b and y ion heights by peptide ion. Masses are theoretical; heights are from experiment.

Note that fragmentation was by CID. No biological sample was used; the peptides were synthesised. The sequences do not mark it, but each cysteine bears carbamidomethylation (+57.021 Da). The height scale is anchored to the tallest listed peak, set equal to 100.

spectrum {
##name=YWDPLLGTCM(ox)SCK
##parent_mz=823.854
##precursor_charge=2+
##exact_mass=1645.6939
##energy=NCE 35
m/z|intensidade|atribuição
350.150|16|b2
394.175|3|y3
465.177|36|b3
486.701|3|y8^2+
541.211|3|y4
543.243|2|y9^2+
562.230|2|b4
591.769|36|y10^2+
649.283|19|y11^2+
675.314|14|b5
701.242|12|y5
742.323|9|y12^2+
788.398|64|b6
802.289|18|y6
845.419|9|b7
859.311|100|y7
946.467|7|b8
972.395|32|y8
1085.479|4|y9
1106.498|1|b9
1182.532|100|y10
1253.533|2|b10
1297.558|41|y11
1500.596|3|b12
}

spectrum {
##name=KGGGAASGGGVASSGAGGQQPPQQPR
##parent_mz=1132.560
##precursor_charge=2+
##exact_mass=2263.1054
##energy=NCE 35
m/z|intensidade|atribuição
400.230|3|y3
442.241|3|b6
529.273|2|b7
586.294|1|b8
625.342|10|y5
643.316|2|b9
700.337|1|b10
722.394|100|y6
799.406|12|b11
850.453|15|y7
870.443|9|b12
947.462|2|y21^2+
957.475|5|b13
978.512|3|y8
1035.533|8|y9
1040.002|3|y24^2+
1044.507|10|b14
1045.504|1|b25^2+
1068.512|19|y25^2+
1092.554|25|y10
1101.528|4|b15
1163.592|5|y11
1172.565|6|b16
1220.613|16|y12
1229.587|2|b17
1286.608|5|b18
1307.645|15|y13
1394.677|25|y14
1414.667|12|b19
1465.714|27|y15
1542.725|49|b20
1564.783|3|y16
1621.804|4|y17
1639.778|4|b21
1678.826|7|y18
1735.847|10|y19
1736.831|7|b22
1822.879|10|y20
1864.890|3|b23
1893.916|2|y21
1992.948|6|b24
}

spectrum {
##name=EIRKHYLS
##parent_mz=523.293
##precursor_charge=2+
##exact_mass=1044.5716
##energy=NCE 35
m/z|intensidade|atribuição
219.134|3|y2
243.134|1|b2
260.132|4|y4^2+
324.179|63|y5^2+
382.197|4|y3
399.235|7|b3
402.230|4|y6^2+
414.230|29|b6^2+
458.772|44|y7^2+
470.772|100|b7^2+
527.330|5|b4
647.351|5|y5
664.389|14|b5
803.452|4|y6
827.452|12|b6
}

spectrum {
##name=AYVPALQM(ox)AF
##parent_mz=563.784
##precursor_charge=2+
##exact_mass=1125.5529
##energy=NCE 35
m/z|intensidade|atribuição
166.086|5|y1
235.108|24|b2
237.123|2|y2
334.176|31|b3
384.159|4|y3
431.229|3|b4
502.266|5|b5
512.217|33|y4
615.350|46|b6
625.301|7|y5
696.339|8|y6
743.409|5|b7
793.391|100|y7
890.444|2|b8
961.481|10|b9
}